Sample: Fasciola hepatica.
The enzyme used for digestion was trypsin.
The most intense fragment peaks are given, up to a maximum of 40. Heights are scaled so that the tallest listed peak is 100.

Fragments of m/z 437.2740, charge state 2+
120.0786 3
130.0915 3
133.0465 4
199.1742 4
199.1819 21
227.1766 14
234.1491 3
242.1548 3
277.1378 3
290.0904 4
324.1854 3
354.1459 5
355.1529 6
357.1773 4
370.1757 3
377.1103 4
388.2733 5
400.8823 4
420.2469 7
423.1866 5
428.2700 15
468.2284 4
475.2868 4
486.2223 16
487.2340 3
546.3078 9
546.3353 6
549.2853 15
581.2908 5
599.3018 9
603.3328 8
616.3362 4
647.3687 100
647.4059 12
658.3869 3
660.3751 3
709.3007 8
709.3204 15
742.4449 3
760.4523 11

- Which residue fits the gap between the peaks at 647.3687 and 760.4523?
  Here the gap is 113.0836, a match for leucine or isoleucine (L/I) with its residue mass of 113.0841.

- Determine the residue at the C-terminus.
  K, that is, lysine.

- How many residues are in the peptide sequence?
  8 residues.

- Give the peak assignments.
  234.1491 y2, 475.2868 y4, 546.3353 y5, 647.3687 y6, 324.1854 y6^2, 760.4523 y7, 227.1766 b2, 742.4449 y7-18, 199.1819 a2, 428.2700 p-18^2

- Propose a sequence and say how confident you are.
  LITAQLSK (confidence 98%)
Likely co-fragmented peptide: LQDELC(cam)ESVSK, charge 3, m/z 436.54; its peaks: 357.1773 b3, 420.2469 y4, 486.2223 b4, 549.2853 y5, 599.3018 b5, 709.3204 y6